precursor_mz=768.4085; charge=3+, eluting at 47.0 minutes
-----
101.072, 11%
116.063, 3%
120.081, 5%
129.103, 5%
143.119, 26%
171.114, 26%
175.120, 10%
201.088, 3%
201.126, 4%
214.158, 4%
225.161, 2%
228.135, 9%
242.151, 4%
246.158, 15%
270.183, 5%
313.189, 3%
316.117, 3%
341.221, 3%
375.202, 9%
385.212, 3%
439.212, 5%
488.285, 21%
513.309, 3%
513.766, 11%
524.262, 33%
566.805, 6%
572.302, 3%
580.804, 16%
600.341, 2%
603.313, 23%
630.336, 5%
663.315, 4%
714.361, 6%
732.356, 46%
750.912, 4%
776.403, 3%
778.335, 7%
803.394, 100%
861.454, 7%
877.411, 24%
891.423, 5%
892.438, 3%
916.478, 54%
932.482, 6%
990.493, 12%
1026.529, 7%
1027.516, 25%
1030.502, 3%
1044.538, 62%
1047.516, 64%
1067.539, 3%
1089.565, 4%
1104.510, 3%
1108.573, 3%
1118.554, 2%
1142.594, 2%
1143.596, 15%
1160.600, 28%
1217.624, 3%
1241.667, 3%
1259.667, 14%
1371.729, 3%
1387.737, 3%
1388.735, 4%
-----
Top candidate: AVVDKSNFADLVQLAEDLEAR (confident)
Modifications: none | Elemental formula: C100H163N27O35 | Calculated monoisotopic mass: 2302.1805 Da | Precursor mass error: +10.1 ppm | Bond coverage: 18 of 20 | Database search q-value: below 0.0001 | From protein: 4Fe4S-binding SPASM domain protein (DEACI_2036, A0A8S0WGU8) | Protein positions: 245-265 | Taxon: Acididesulfobacillus acetoxydans
Fragment ions: imm(Q) at 101.072, imm(F) at 120.081, a2 at 143.119, b2 at 171.114, y1 at 175.120, internal-AE at 201.088, internal-QL-CO at 214.158, internal-VQ at 228.135, internal-QL at 242.151, y2 at 246.158, b3 at 270.183, internal-QLA at 313.189, internal-AED at 316.117, internal-LVQ at 341.221, y3 at 375.202, b4 at 385.212, y4 at 488.285, b5 at 513.309, y9-H2O++ at 513.766, b10++ at 524.262, y10++ at 572.302, b11++ at 580.804, b6 at 600.341, y5 at 603.313, b12++ at 630.336, y6 at 732.356, b14++ at 750.912, y7 at 803.394, b8 at 861.454, y8 at 916.478, b9 at 932.482, y9-H2O at 1026.529, y9-NH3 at 1027.516, y9 at 1044.538, b10 at 1047.516, b11-H2O at 1142.594, y10 at 1143.596, b11 at 1160.600, b12-H2O at 1241.667, b12 at 1259.667, y12 at 1371.729, b13 at 1387.737, b13 iso1 at 1388.735

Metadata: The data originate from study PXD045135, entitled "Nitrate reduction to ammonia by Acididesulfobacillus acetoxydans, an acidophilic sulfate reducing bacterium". The sample material stems from Acididesulfobacillus acetoxydans. Recorded for this sample: strain: DSM 29876; material: cells; medium: anoxic basal medium with glycerol and yeast extract; time: mid-exponential phase; treatment: nitrate as electron acceptor (20 mM nitrate). Digestion protease: trypsin. Spectra from Orbitrap Exploris 480, fragmentation method HCD.